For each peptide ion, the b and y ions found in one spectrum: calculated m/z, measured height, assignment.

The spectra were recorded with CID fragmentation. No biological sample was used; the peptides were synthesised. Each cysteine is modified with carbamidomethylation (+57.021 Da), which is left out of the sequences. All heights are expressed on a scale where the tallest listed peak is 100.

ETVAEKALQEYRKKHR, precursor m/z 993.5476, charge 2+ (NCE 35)
312.18	11	y2
440.27	15	y3
530.25	4	b5
550.29	4	b10²⁺
568.37	36	y4
629.36	2	y9²⁺
658.34	4	b6
664.88	11	y10²⁺
724.47	5	y5
728.93	65	y11²⁺
729.38	96	b7
773.91	4	b13²⁺
793.45	7	y12²⁺
828.97	15	y13²⁺
837.96	27	b14²⁺
842.46	11	b8
878.50	16	y14²⁺
887.53	51	y6
906.49	33	b15²⁺
929.03	100	y15²⁺
970.52	7	b9
1016.57	5	y7
1099.56	13	b10
1144.63	7	y8
1257.72	9	y9
1262.63	5	b11
1328.75	7	y10
1418.73	18	b12
1546.82	16	b13
1656.93	9	y13
1674.92	22	b14
1811.98	55	b15

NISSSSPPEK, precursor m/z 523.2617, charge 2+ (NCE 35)
228.13	25	b2
315.17	4	b3
402.20	1	b4
409.70	1	y8²⁺
466.24	2	y9²⁺
470.26	13	y4
489.23	2	b5
557.29	5	y5
576.26	6	b6
644.33	5	y6
731.36	12	y7
818.39	100	y8
899.41	2	b9

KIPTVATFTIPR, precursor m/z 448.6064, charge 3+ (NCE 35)
242.19	14	b2
243.66	6	y4²⁺
272.17	39	y2
305.70	17	b6²⁺
317.19	28	y5²⁺
356.22	28	b7²⁺
367.71	22	y6²⁺
385.26	42	y3
403.23	8	y7²⁺
429.76	56	b8²⁺
440.29	6	b4
480.28	33	b9²⁺
486.30	100	y4
536.82	14	b10²⁺
539.36	22	b5
551.82	3	y10²⁺
610.39	25	b6
633.37	25	y5
711.44	19	b7
734.42	6	y6
858.51	3	b8

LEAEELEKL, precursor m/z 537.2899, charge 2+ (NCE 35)
243.13	46	b2
260.20	13	y2
314.17	3	b3
389.24	7	y3
416.23	7	y7²⁺
443.21	4	b4
471.74	100	b8²⁺
480.75	25	y8²⁺
502.32	9	y4
572.26	6	b5
631.37	4	y5
685.34	10	b6
760.41	6	y6
814.38	23	b7
831.45	55	y7
942.48	13	b8
960.49	4	y8

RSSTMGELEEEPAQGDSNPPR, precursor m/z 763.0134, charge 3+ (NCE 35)
242.14	1	y4²⁺
244.14	3	b2
272.17	7	y2
310.64	3	b6²⁺
331.17	3	b3
343.17	4	y6²⁺
369.22	53	y3
371.68	4	y7²⁺
375.17	3	b7²⁺
432.22	4	b4
435.71	8	y8²⁺
471.23	4	y9²⁺
483.27	11	y4
496.23	7	b9²⁺
519.75	84	y10²⁺
560.75	14	b10²⁺
563.26	7	b5
570.30	13	y5
584.27	17	y11²⁺
620.28	9	b6
625.27	43	b11²⁺
648.79	18	y12²⁺
673.80	9	b12²⁺
685.33	16	y6
709.32	36	b13²⁺
713.32	4	y13²⁺
742.35	89	y7
749.32	17	b7
773.35	12	b14²⁺
801.86	8	b15²⁺
834.38	1	y15²⁺
859.37	13	b16²⁺
862.41	16	b8
870.41	16	y8
902.89	14	b17²⁺
928.41	5	y17²⁺
941.44	33	y9
959.91	100	b18²⁺
978.93	3	y18²⁺
991.45	12	b9
1008.43	16	b19²⁺
1022.45	11	y19²⁺
1038.50	54	y10
1056.96	9	b20²⁺
1065.97	3	y20²⁺
1120.49	12	b10
1167.54	8	y11
1249.54	43	b11
1296.58	4	y12
1417.63	1	b13

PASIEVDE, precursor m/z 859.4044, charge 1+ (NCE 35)
256.13	3	b3
263.09	1	y2
362.16	2	y3
369.21	8	b4
491.20	5	y4
498.26	50	b5
597.32	81	b6
604.28	6	y5
691.31	7	y6
712.35	100	b7
762.35	1	y7

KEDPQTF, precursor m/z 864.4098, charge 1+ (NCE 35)
373.17	13	b3
395.19	3	y3
470.22	4	b4
492.25	100	y4
598.28	13	b5
607.27	13	y5
699.33	29	b6
736.31	2	y6

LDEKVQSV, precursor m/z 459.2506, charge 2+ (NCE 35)
205.12	39	y2
229.12	56	b2
333.18	8	y3
345.20	3	y6²⁺
357.20	2	b6²⁺
358.16	12	b3
400.71	23	b7²⁺
432.25	10	y4
486.26	6	b4
560.34	19	y5
585.32	13	b5
689.38	100	y6
713.38	63	b6
800.41	21	b7
804.41	28	y7

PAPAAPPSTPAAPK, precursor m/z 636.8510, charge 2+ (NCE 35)
244.17	2	y2
266.15	1	b3
337.19	4	b4
408.22	25	b5
433.24	10	y9²⁺
468.76	3	y10²⁺
483.29	1	y5
505.28	1	b6
552.81	100	y12²⁺
588.32	2	y13²⁺
768.43	4	y8
865.48	65	y9
936.51	6	y10
1007.55	1	y11
1029.54	3	b12
1104.60	3	y12

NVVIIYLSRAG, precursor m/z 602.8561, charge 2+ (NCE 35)
214.12	2	b2
303.18	10	y3
313.19	5	b3
390.21	7	y4
426.27	5	b4
503.29	5	y5
529.82	100	b9²⁺
539.36	7	b5
545.83	12	y10²⁺
565.34	78	b10²⁺
666.36	7	y6
702.42	2	b6
779.44	7	y7
815.50	12	b7
892.53	5	y8
902.53	15	b8
991.59	5	y9
1058.64	49	b9
1090.66	5	y10

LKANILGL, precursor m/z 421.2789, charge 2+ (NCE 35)
132.10	10	y1
189.12	55	y2
242.19	34	b2
302.21	27	y3
313.22	8	b3
327.22	4	b6²⁺
355.73	10	b7²⁺
364.74	7	y7²⁺
415.29	5	y4
427.27	5	b4
529.33	4	y5
540.35	31	b5
600.37	43	y6
653.43	100	b6
710.46	31	b7
728.47	9	y7

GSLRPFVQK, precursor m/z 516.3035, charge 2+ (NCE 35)
147.11	3	y1
258.14	26	b3
275.17	10	y2
329.69	2	b6²⁺
374.24	8	y3
379.22	28	b7²⁺
387.73	5	y6²⁺
414.25	32	b4
443.25	33	b8²⁺
444.28	9	y7²⁺
487.79	5	y8²⁺
618.36	24	y5
658.37	23	b6
757.44	100	b7
774.46	4	y6
885.49	87	b8
887.55	7	y7